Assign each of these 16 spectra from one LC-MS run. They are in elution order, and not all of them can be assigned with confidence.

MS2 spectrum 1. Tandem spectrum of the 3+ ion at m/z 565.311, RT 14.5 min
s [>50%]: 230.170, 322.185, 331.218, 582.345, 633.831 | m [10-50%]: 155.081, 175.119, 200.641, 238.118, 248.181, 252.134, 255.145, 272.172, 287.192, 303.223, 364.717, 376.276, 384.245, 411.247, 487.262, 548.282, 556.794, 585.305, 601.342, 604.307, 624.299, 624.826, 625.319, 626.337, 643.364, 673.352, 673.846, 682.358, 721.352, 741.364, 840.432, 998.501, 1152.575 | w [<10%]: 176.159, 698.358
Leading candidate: [+229.1629]-TPPGPGTVDSQRPR
P(correct): 99%
Modified residues: a TMT 6/10/11-plex tag on the N-terminus | Molecular formula: C69[13C]4H121N22[15N]O23 | From protein: Protein TANC1 (Tanc1, Q6F6B3)
Ions assigned: y1 at 175.119 | y2 at 272.172 | y5 at 643.364 | y5++ at 322.185 | y10++ at 556.794 | y11++ at 585.305 | y12++ at 633.831 | y13++ at 682.358 | b1 at 331.218 | b4 at 582.345 | y2-NH3 at 255.145 | y3-NH3 at 411.247 | y5-NH3 at 626.337 | y6-NH3 at 741.364 | y7-NH3 at 840.432 | y9-NH3 at 998.501 | y10-NH3++ at 548.282 | y11-NH3 at 1152.575 | y12-H2O++ at 624.826 | y12-NH3++ at 625.319 | y13-H2O++ at 673.352 | y13-NH3++ at 673.846 | a1 at 303.223 | int(PG) at 155.081 | int(PPG) at 252.134 | whole tag at 230.170

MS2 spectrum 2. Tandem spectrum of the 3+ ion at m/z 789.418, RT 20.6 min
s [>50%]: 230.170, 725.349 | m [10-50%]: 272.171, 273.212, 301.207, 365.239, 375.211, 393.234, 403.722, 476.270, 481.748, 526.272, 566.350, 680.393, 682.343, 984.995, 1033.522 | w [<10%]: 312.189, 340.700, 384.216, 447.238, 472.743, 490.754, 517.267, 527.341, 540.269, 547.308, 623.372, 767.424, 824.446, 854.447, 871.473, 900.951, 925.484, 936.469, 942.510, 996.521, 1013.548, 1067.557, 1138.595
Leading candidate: [+229.1629]-APPAGGSGSSAAAAAAAGGTEVRPR
P(correct): 99%
Modified residues: a TMT 6/10/11-plex tag on the N-terminus | Molecular formula: C95[13C]4H165N32[15N]O34 | From protein: Adenylate cyclase type 5 (Adcy5, Q04400)
Ions assigned: y2 at 272.171 | y4 at 527.341 | y8 at 871.473 | y9 at 942.510 | y10 at 1013.548 | y21++ at 900.951 | y22++ at 936.469 | y23++ at 984.995 | y24++ at 1033.522 | b1 at 301.207 | b4 at 566.350 | b5 at 623.372 | b6 at 680.393 | b7 at 767.424 | b8 at 824.446 | y8-NH3 at 854.447 | y9-NH3 at 925.484 | y10-NH3 at 996.521 | y11-NH3 at 1067.557 | y12-NH3 at 1138.595 | a1 at 273.212 | whole tag at 230.170

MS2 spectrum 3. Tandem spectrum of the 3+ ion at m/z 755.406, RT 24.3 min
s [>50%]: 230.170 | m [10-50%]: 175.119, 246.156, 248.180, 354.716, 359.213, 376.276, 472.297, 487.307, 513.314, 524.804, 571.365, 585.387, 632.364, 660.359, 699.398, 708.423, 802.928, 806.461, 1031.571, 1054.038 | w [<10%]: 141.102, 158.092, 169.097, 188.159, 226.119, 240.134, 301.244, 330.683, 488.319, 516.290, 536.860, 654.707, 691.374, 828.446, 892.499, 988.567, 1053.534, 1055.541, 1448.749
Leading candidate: [+42.0106]-MEK[+229.1629]PAASTEPQGPRPALGR
P(correct): 90%
Modified residues: acetylation on the N-terminus and a TMT 6/10/11-plex tag on K3 | Molecular formula: C94[13C]4H163N28[15N]O30S | From protein: StAR-related lipid transfer domain containing 10 (Stard10, Q5BJN1)
Ions assigned: y1 at 175.119 | y5 at 513.314 | y10++ at 524.804 | y16++ at 802.928 | y17+++ at 654.707 | b3 at 660.359 | b3++ at 330.683 | b5 at 828.446 | y1-NH3 at 158.092 | y8-NH3 at 806.461 | y10-NH3 at 1031.571 | y10-NH3++ at 516.290 | a3 at 632.364 | int(PAA) at 240.134 | whole tag at 230.170

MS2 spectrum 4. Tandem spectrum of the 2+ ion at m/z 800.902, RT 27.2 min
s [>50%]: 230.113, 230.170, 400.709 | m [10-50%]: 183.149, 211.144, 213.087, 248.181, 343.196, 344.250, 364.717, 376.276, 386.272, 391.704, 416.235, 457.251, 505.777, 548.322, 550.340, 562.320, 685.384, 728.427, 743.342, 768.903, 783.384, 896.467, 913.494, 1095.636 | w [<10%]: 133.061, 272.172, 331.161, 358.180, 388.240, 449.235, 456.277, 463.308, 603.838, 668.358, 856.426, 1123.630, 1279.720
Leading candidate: [+229.1629]-ADM[+15.9949]EDLMSSK[+229.1629]
P(correct): 45%
Not ruled out: [+229.1629]-ADMEDLM[+15.9949]SSK[+229.1629] (40%)
The site of the modification is ambiguous.
From protein: Myosin-10 (Myh10, Q9JLT0)
Ions assigned under the best match: y1 at 376.276 | y2 at 463.308 | y3 at 550.340 | b2 at 416.235 | b5-CH4SO at 743.342 | b6-CH4SO at 856.426 | a2 at 388.240 | precursor-CH4SO++ at 768.903 | whole tag at 230.170

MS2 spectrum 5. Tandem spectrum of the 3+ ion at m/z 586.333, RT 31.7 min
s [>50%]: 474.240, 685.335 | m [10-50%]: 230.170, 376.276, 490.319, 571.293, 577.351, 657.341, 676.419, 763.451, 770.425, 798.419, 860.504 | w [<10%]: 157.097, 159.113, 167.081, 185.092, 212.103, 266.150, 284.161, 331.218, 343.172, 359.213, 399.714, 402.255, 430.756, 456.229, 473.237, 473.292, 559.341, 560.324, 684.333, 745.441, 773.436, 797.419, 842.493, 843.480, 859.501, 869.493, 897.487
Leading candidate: [+229.1629]-EDPNLVPSVSNK[+229.1629]
P(correct): 99%
Modified residues: a TMT 6/10/11-plex tag on the N-terminus and a TMT 6/10/11-plex tag on K12 | Molecular formula: C71[13C]8H131N17[15N]2O25 | From protein: Cytochrome c oxidase subunit 5B, mitochondrial (Cox5b, P12075)
Ions assigned: y1 at 376.276 | y2 at 490.319 | y3 at 577.351 | y4 at 676.419 | y5 at 763.451 | y6 at 860.504 | y6++ at 430.756 | b1 at 359.213 | b2 at 474.240 | b3 at 571.293 | b4 at 685.335 | b5 at 798.419 | b6 at 897.487 | y2-NH3 at 473.292 | y3-H2O at 559.341 | y3-NH3 at 560.324 | y5-H2O at 745.441 | y6-H2O at 842.493 | y6-NH3 at 843.480 | b2-H2O at 456.229 | a1 at 331.218 | a4 at 657.341 | a5 at 770.425 | a6 at 869.493 | int(PS-CO) at 157.097 | int(PS-H2O) at 167.081 | int(PS) at 185.092 | int(PN) at 212.103 | int(VPS-H2O) at 266.150 | int(VPS) at 284.161 | whole tag at 230.170

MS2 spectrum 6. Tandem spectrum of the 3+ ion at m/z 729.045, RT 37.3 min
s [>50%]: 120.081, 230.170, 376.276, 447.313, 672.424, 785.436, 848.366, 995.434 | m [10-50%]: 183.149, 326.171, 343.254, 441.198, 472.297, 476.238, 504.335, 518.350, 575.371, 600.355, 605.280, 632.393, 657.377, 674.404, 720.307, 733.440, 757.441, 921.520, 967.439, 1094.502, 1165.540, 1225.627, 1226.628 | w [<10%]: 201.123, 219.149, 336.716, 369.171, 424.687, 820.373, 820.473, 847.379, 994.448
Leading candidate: [+229.1629]-MDENEFVAVTSTNAAK[+229.1629]
P(correct): 99%
Modified residues: a TMT 6/10/11-plex tag on the N-terminus and a TMT 6/10/11-plex tag on K16 | Molecular formula: C88[13C]8H155N21[15N]2O32S | From protein: Dihydropyrimidinase-related protein 4 (Dpysl4, Q62951)
Ions assigned: y1 at 376.276 | y2 at 447.313 | y3 at 518.350 | y4 at 632.393 | y5 at 733.440 | y6 at 820.473 | y7 at 921.520 | b2 at 476.238 | b3 at 605.280 | b5 at 848.366 | b6 at 995.434 | b7 at 1094.502 | b8 at 1165.540 | a5 at 820.373 | a6 at 967.439 | int(VT) at 201.123 | imm. F at 120.081 | whole tag at 230.170

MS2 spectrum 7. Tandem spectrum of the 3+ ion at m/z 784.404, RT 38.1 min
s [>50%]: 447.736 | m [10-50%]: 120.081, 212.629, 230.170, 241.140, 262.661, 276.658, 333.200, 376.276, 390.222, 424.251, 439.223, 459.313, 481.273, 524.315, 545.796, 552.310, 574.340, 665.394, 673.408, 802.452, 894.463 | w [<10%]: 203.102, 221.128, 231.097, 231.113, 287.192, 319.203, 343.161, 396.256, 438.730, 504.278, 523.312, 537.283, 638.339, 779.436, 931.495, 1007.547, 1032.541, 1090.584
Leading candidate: [+229.1629]-GHGALNDLTFTEEVDM[+15.9949]K[+229.1629]
P(correct): 99%
Modified residues: a TMT 6/10/11-plex tag on the N-terminus, oxidation on M16 and a TMT 6/10/11-plex tag on K17 | Molecular formula: C96[13C]8H165N23[15N]2O34S | From protein: Inter-alpha-trypsin inhibitor heavy chain H3 (Itih3, Q63416)
Ions assigned: y1 at 376.276 | y2 at 523.312 | y3 at 638.339 | b1 at 287.192 | b2 at 424.251 | b2++ at 212.629 | b3 at 481.273 | b3++ at 241.140 | b4 at 552.310 | b4++ at 276.658 | b5 at 665.394 | b5++ at 333.200 | b6 at 779.436 | b6++ at 390.222 | b7 at 894.463 | b7++ at 447.736 | b8 at 1007.547 | b8++ at 504.278 | y2-CH4SO at 459.313 | y3-CH4SO at 574.340 | y4-CH4SO at 673.408 | y5-CH4SO at 802.452 | y6-CH4SO at 931.495 | y7-CH4SO at 1032.541 | b7-H2O++ at 438.730 | b7-NH3++ at 439.223 | b9-H2O at 1090.584 | b9-H2O++ at 545.796 | a2 at 396.256 | a4 at 524.315 | int(TE-CO) at 203.102 | int(TE) at 231.097 | int(LND) at 343.161 | imm. F at 120.081 | whole tag at 230.170

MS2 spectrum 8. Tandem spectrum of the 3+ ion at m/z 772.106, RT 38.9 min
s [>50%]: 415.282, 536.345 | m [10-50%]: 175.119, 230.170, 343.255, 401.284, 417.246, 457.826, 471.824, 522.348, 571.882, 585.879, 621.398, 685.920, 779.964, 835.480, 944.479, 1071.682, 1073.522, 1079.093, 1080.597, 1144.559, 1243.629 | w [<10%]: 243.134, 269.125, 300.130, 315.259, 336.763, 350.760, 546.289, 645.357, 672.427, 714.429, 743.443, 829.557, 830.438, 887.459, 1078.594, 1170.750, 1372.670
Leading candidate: [+229.1629]-LK[+229.1629]ELEVAEGGGQVELER
P(correct): 99%
Modified residues: a TMT 6/10/11-plex tag on the N-terminus and a TMT 6/10/11-plex tag on K2 | Molecular formula: C95[13C]8H174N24[15N]2O33 | From protein: Hsp90 co-chaperone Cdc37 (Cdc37, Q63692)
Ions assigned: y1 at 175.119 | y3 at 417.246 | y4 at 546.289 | y5 at 645.357 | y7 at 830.438 | y8 at 887.459 | y9 at 944.479 | y10 at 1073.522 | y11 at 1144.559 | y12 at 1243.629 | y13 at 1372.670 | b1 at 343.255 | b2++ at 350.760 | b3 at 829.557 | b3++ at 415.282 | b4++ at 471.824 | b5 at 1071.682 | b5++ at 536.345 | b6 at 1170.750 | b6++ at 585.879 | b7++ at 621.398 | b8++ at 685.920 | b9++ at 714.429 | b12++ at 835.480 | a1 at 315.259 | int(EL) at 243.134 | int(GGGQ) at 300.130 | whole tag at 230.170

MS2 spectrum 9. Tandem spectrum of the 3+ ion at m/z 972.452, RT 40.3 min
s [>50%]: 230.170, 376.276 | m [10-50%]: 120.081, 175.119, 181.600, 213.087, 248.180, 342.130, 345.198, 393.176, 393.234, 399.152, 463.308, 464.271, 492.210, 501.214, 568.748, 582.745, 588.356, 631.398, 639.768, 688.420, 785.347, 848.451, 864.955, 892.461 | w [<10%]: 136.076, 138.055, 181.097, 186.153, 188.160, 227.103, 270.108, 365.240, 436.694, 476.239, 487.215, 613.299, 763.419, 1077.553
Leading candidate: [+229.1629]-DMHGDSEYNIM[+15.9949]FGPDIC[+57.0215]GPGTK[+229.1629]
P(correct): 99%
Modified residues: a TMT 6/10/11-plex tag on the N-terminus, oxidation on M11, carbamidomethylation on C17 and a TMT 6/10/11-plex tag on K22 | Molecular formula: C119[13C]8H193N29[15N]2O41S3 | From protein: Calreticulin (Calr, P18418)
Ions assigned: y1 at 376.276 | y4 at 631.398 | y5 at 688.420 | y6 at 848.451 | b1 at 345.198 | b2 at 476.239 | b3 at 613.299 | b5 at 785.347 | b5++ at 393.176 | b6++ at 436.694 | b7++ at 501.214 | b8++ at 582.745 | b9++ at 639.768 | b7-H2O++ at 492.210 | int(PD) at 213.087 | int(GPD) at 270.108 | imm. F at 120.081 | imm. Y at 136.076 | whole tag at 230.170

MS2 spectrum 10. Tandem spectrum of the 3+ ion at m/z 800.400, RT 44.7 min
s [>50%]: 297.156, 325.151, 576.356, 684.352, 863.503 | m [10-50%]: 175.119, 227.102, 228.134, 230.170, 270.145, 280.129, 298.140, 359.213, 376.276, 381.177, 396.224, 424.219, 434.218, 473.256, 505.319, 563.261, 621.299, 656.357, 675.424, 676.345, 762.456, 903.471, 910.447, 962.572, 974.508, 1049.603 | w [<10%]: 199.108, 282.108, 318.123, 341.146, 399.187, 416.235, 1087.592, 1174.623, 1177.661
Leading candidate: [+229.1629]-EGGPNPENNSSLANILEVC[+57.0215]R
P(correct): 99%
Modified residues: a TMT 6/10/11-plex tag on the N-terminus and carbamidomethylation on C19 | Molecular formula: C96[13C]4H164N29[15N]O36S | From protein: Translational activator of cytochrome c oxidase 1 (Taco1, B2RYT9)
Ions assigned: y1 at 175.119 | y3 at 434.218 | y4 at 563.261 | y5 at 676.345 | y7 at 903.471 | y8 at 974.508 | y9 at 1087.592 | y10 at 1174.623 | b1 at 359.213 | b2 at 416.235 | b3 at 473.256 | b5 at 684.352 | b7 at 910.447 | y2-NH3 at 318.123 | a5 at 656.357 | int(NPE) at 341.146 | whole tag at 230.170

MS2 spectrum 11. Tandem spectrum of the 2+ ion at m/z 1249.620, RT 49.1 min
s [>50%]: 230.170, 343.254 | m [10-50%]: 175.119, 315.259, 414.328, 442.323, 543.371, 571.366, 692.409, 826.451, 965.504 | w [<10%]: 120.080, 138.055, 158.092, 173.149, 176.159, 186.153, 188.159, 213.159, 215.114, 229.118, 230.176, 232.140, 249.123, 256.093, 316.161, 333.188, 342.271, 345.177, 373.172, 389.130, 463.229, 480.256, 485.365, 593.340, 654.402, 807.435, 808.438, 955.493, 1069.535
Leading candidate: [+229.1629]-IVEM[+15.9949]GDENATLDGTDVLFTGR
P(correct): 99%
Modified residues: a TMT 6/10/11-plex tag on the N-terminus and oxidation on M4 | Molecular formula: C103[13C]4H173N26[15N]O39S | From protein: Putative hydrolase DDAH2 (Ddah2, Q6MG60)
Ions assigned: y1 at 175.119 | y2 at 232.140 | y3 at 333.188 | y4 at 480.256 | y5 at 593.340 | y6 at 692.409 | y7 at 807.435 | y9 at 965.504 | b1 at 343.254 | b2 at 442.323 | b3 at 571.366 | y1-NH3 at 158.092 | y2-NH3 at 215.114 | y3-NH3 at 316.161 | y4-NH3 at 463.229 | b4-CH4SO at 654.402 | b6-CH4SO at 826.451 | b7-CH4SO at 955.493 | b8-CH4SO at 1069.535 | a1 at 315.259 | a2 at 414.328 | a3 at 543.371 | int(VL) at 213.159 | int(VE) at 229.118 | int(FT) at 249.123 | int(GTDV) at 373.172 | int(DGTD) at 389.130 | imm. F at 120.080 | whole tag at 230.170

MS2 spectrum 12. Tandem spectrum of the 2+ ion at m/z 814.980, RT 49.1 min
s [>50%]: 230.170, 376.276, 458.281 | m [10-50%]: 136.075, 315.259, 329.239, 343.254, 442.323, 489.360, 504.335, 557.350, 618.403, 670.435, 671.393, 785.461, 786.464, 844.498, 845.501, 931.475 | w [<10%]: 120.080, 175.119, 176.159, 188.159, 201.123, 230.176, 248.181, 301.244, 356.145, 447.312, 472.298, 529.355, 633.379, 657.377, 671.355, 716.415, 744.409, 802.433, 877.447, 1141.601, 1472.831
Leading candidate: [+229.1629]-IDVLDPEELK[+229.1629]
P(correct): 99%
Modified residues: a TMT 6/10/11-plex tag on the N-terminus and a TMT 6/10/11-plex tag on K10 | Molecular formula: C68[13C]8H127N13[15N]2O23
Ions assigned: y1 at 376.276 | y2 at 489.360 | y3 at 618.403 | y5 at 844.498 | b1 at 343.254 | b2 at 458.281 | b3 at 557.350 | b4 at 670.435 | b5 at 785.461 | a1 at 315.259 | a3 at 529.355 | int(PEE) at 356.145 | whole tag at 230.170 | y5 isotope at 845.501

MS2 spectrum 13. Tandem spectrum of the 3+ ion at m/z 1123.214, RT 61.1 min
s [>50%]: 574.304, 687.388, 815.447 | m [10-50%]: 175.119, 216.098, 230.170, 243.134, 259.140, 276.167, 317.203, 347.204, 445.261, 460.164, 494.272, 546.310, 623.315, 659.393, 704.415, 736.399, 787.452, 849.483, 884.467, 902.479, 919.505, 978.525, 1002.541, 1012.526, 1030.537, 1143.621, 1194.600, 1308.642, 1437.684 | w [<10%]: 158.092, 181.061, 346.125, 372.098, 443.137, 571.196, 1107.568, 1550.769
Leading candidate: [+229.1629]-SQELQSQLSQC[+57.0215]NNALENSEELLEFATR
P(correct): 99%
Modified residues: a TMT 6/10/11-plex tag on the N-terminus and carbamidomethylation on C11 | Molecular formula: C137[13C]4H228N39[15N]O53S
Ions assigned: y1 at 175.119 | y2 at 276.167 | y3 at 347.204 | y4 at 494.272 | y5 at 623.315 | y6 at 736.399 | y7 at 849.483 | y8 at 978.525 | y9 at 1107.568 | y10 at 1194.600 | y11 at 1308.642 | y12 at 1437.684 | y13 at 1550.769 | b1 at 317.203 | b2 at 445.261 | b3 at 574.304 | b4 at 687.388 | b5 at 815.447 | b6 at 902.479 | b7 at 1030.537 | b8 at 1143.621 | y1-NH3 at 158.092 | y2-NH3 at 259.140 | b6-H2O at 884.467 | b7-H2O at 1012.526 | a3 at 546.310 | a4 at 659.393 | a5 at 787.452 | a7 at 1002.541 | int(QS) at 216.098 | int(EL) at 243.134 | int(SEE) at 346.125 | int(C[+57.0215]NNA) at 460.164 | whole tag at 230.170

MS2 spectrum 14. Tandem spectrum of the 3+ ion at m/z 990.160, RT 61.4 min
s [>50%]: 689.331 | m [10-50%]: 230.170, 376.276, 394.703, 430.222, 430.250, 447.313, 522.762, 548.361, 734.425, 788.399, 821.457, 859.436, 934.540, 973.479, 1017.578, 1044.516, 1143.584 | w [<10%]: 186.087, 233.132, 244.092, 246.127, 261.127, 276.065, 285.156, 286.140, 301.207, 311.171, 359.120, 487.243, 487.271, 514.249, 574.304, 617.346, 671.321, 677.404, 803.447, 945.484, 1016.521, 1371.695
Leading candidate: [+229.1629]-AEGSDVANAVLDGADC[+57.0215]IM[+15.9949]LSGETAK[+229.1629]
P(correct): 99%
Modified residues: a TMT 6/10/11-plex tag on the N-terminus, carbamidomethylation on C16, oxidation on M18 and a TMT 6/10/11-plex tag on K25 | Molecular formula: C117[13C]8H208N30[15N]2O46S2
Ions assigned: y1 at 376.276 | y2 at 447.313 | y3 at 548.361 | y4 at 677.404 | y5 at 734.425 | y6 at 821.457 | y7 at 934.540 | b1 at 301.207 | b2 at 430.250 | b3 at 487.271 | b4 at 574.304 | b5 at 689.331 | b6 at 788.399 | b7 at 859.436 | b8 at 973.479 | b9 at 1044.516 | b10 at 1143.584 | b12 at 1371.695 | y6-H2O at 803.447 | y8-CH4SO at 1017.578 | b5-H2O at 671.321 | a8 at 945.484 | a9 at 1016.521 | int(AN) at 186.087 | int(IM[+15.9949]-CO) at 233.132 | int(DGA) at 244.092 | int(IM[+15.9949]) at 261.127 | int(DC[+57.0215]) at 276.065 | int(VAN) at 285.156 | int(DVA) at 286.140 | int(DGAD) at 359.120 | whole tag at 230.170

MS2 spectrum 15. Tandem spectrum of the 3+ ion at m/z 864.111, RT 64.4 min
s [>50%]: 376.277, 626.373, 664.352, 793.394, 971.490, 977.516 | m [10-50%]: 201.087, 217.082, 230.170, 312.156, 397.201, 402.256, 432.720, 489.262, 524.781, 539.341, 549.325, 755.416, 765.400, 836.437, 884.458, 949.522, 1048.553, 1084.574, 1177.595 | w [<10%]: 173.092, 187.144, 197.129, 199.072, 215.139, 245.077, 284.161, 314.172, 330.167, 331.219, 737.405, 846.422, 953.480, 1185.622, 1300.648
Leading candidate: [+229.1629]-TAFDEAIAELDTLSEESYK[+229.1629]
P(correct): 99%
Modified residues: a TMT 6/10/11-plex tag on the N-terminus and a TMT 6/10/11-plex tag on K19 | Molecular formula: C109[13C]8H182N22[15N]2O41 | From protein: 14-3-3 protein zeta/delta (Ywhaz, P63102)
Ions assigned: y1 at 376.277 | y2 at 539.341 | y3 at 626.373 | y4 at 755.416 | y5 at 884.458 | y6 at 971.490 | y7 at 1084.574 | y8 at 1185.622 | y9 at 1300.648 | b1 at 331.219 | b2 at 402.256 | b3 at 549.325 | b4 at 664.352 | b5 at 793.394 | b7 at 977.516 | b8 at 1048.553 | b9 at 1177.595 | y4-H2O at 737.405 | y6-H2O at 953.480 | b6-H2O at 846.422 | a5 at 765.400 | a7 at 949.522 | int(EA-CO) at 173.092 | int(TL-CO) at 187.144 | int(TL-H2O) at 197.129 | int(DT-H2O) at 199.072 | int(EA) at 201.087 | int(TL) at 215.139 | int(DT) at 217.082 | int(DE) at 245.077 | int(LDT-H2O) at 312.156 | int(EAI) at 314.172 | int(LDT) at 330.167 | whole tag at 230.170

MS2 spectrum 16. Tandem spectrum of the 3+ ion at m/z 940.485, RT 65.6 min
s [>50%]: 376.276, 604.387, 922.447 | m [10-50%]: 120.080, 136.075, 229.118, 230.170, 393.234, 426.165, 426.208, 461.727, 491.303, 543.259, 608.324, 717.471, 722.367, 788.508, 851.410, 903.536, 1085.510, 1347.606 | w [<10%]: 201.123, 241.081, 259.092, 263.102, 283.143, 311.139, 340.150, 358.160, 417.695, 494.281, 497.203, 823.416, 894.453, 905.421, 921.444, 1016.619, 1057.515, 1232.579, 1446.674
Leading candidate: [+229.1629]-YTNNEAYFDVVEEIDAIIDK[+229.1629]
P(correct): 99%
Modified residues: a TMT 6/10/11-plex tag on the N-terminus and a TMT 6/10/11-plex tag on K20 | Molecular formula: C122[13C]8H197N25[15N]2O42
Ions assigned: y1 at 376.276 | y2 at 491.303 | y3 at 604.387 | y4 at 717.471 | y5 at 788.508 | y6 at 903.536 | y7 at 1016.619 | b1 at 393.234 | b2 at 494.281 | b3 at 608.324 | b4 at 722.367 | b5 at 851.410 | b6 at 922.447 | b7 at 1085.510 | b8 at 1232.579 | b9 at 1347.606 | b10 at 1446.674 | b6-NH3 at 905.421 | a5 at 823.416 | a6 at 894.453 | a7 at 1057.515 | int(VE-CO) at 201.123 | int(VE) at 229.118 | int(EE-H2O) at 241.081 | int(EE) at 259.092 | int(FD) at 263.102 | int(YF-CO) at 283.143 | int(YF) at 311.139 | int(VEE-H2O) at 340.150 | int(VEE) at 358.160 | int(YFD) at 426.165 | int(AYFD) at 497.203 | imm. F at 120.080 | imm. Y at 136.075 | whole tag at 230.170

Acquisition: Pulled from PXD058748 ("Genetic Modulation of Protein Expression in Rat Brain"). Origin (species): Rattus norvegicus. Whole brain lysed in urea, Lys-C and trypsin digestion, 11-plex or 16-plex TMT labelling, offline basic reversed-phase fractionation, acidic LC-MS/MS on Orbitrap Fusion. Sample details: material: whole brain. Proteins were cut into peptides with trypsin. Instrument used: Orbitrap Fusion. Fragmentation used: HCD.